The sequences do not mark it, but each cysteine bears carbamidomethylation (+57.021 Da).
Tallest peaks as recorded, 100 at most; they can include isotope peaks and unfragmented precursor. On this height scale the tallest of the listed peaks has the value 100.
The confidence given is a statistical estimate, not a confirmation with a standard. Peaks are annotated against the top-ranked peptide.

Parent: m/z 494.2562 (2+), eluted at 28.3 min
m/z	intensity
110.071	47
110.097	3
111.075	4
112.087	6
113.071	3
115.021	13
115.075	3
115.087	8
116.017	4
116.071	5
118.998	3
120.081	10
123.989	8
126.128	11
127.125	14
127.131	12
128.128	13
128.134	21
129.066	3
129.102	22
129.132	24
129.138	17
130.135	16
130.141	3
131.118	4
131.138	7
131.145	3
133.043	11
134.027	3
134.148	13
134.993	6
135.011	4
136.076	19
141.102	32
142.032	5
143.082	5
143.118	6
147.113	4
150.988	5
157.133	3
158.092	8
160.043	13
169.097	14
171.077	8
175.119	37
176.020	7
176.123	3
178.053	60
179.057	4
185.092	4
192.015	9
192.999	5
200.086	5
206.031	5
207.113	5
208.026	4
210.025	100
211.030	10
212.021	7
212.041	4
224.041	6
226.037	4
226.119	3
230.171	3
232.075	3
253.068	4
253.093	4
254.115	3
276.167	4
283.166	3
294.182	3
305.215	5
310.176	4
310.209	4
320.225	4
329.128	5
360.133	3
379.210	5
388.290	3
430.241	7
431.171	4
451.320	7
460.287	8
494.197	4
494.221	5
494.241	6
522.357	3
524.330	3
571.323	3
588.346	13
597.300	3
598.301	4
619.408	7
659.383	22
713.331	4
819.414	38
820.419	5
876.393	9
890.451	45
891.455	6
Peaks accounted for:
| m/z | ion |
|---|---|
| 175.119 | y1 +R |
| 276.167 | y2 +T |
| 460.287 | y4 +AL |
| 588.346 | y5 +Q |
| 659.383 | y6 +A |
| 819.414 | y7 +C |
| 890.451 | y8 +A |
| 169.097 | b2 +PA |
| 329.128 | b3 +C |
| 158.092 | y1-NH3 |
| 571.323 | y5-NH3 |
| 141.102 | a2 |
| 360.133 | CAQ internal |
| 431.171 | ACAQ internal |
| 112.087 | imm(R-NH3) |
| 133.043 | imm(C(cam)) |
| 176.123 | y1 M+1 |
| 820.419 | y7 M+1 |
| 891.455 | y8 M+1 |
Possible peptides:
#1 PACAQALTR, probability 99%
Modified residues: only the fixed ones; Formula: C40H70N14O13S; Precursor mass error: +1.1 ppm; Explained intensity: 27%; Backbone bonds with an ion: 7 of 8; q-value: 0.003; From protein: Mitochondrial Rho GTPase 2 (Rhot2, Q8JZN7); Residues: 183-191; Protein's organism: Mus musculus

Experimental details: The study covers Acyrthosiphon pisum and Mus musculus. Sample details: material: tissue membrane protein fraction (pooled TMT mix of six tissues); tmt channels: kidney, heart, brain, liver, brown adipose tissue, white adipose tissue (2 replicates each), tissue mixture; extract: SDC-ACE enriched de-palmitoylated peptides; method: TMTpro labelling, high pH RP fractionation, Orbitrap Exploris 480, HCD; fraction: high pH fraction 02. Cleavage enzyme: trypsin. Fragmented using HCD.